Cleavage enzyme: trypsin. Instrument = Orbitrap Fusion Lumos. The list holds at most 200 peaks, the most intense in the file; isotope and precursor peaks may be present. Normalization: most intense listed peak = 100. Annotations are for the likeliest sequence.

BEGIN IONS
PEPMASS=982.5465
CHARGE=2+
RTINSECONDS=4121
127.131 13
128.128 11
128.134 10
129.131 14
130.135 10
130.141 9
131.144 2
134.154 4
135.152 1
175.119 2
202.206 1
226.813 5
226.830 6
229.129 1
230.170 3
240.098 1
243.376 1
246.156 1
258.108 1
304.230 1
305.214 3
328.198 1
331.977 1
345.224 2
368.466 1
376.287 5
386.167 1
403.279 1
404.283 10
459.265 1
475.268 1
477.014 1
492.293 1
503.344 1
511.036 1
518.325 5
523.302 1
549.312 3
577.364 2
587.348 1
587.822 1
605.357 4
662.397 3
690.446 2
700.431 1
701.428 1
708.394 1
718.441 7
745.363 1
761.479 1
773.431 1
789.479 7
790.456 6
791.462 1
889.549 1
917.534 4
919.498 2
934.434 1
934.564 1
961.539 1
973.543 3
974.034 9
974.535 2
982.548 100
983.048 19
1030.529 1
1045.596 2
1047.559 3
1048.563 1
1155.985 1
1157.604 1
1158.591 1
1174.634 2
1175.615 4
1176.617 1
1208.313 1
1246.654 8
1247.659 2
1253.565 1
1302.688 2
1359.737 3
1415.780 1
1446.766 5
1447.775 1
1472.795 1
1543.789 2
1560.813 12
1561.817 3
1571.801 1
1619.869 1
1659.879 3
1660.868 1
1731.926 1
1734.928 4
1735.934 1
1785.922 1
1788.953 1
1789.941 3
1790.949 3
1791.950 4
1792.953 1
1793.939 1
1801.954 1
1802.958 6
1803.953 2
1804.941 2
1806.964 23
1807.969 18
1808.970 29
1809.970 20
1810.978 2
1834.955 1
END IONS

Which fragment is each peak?
127.131 reporter ion, 128.128 reporter ion, 128.134 reporter ion, 129.131 reporter ion, 130.135 reporter ion, 130.141 reporter ion, 131.144 reporter ion, 134.154 reporter ion, 135.152 reporter ion, 175.119 y1+, 229.129 y2-NH3+, 240.098 int QE-H2O, 246.156 y2+, 258.108 int QE, 305.214 cleaved tag, 328.198 y3-NH3+, 345.224 y3+, 376.287 a1+, 386.167 int QQE, 404.283 b1+, 475.268 y4-NH3+, 492.293 y4+, 518.325 b2+, 549.312 y5+, 577.364 a3+, 587.348 b3-H2O+, 605.357 b3+, 662.397 y6+, 690.446 a4+, 700.431 b4-H2O+, 718.441 b4+, 761.479 a5+, 773.431 y7-NH3+, 789.479 b5+, 790.456 y7+, 791.462 y7+ isotope, 917.534 b6+, 919.498 y8+, 973.543 parent-H2O++, 974.034 parent-NH3++, 974.535 parent-NH3++ isotope, 982.548 parent++, 983.048 parent++ isotope, 1030.529 y9-NH3+, 1045.596 b7+, 1047.559 y9+, 1048.563 y9+ isotope, 1157.604 b8-NH3+, 1158.591 y10-NH3+, 1174.634 b8+, 1175.615 y10+, 1176.617 y10+ isotope, 1246.654 y11+, 1247.659 y11+ isotope, 1302.688 b9+, 1359.737 y12+, 1415.780 b10+, 1446.766 y13+, 1447.775 y13+ isotope, 1472.795 b11+, 1543.789 y14-NH3+, 1560.813 y14+, 1561.817 y14+ isotope, 1619.869 b12+

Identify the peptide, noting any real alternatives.
(+304.21)-VNSLAQQEQLGFVAR
ID confidence: 99%

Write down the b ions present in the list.
b1, b2, b3, b4, b5, b6, b7, b8, b9, b10, b11 and b12.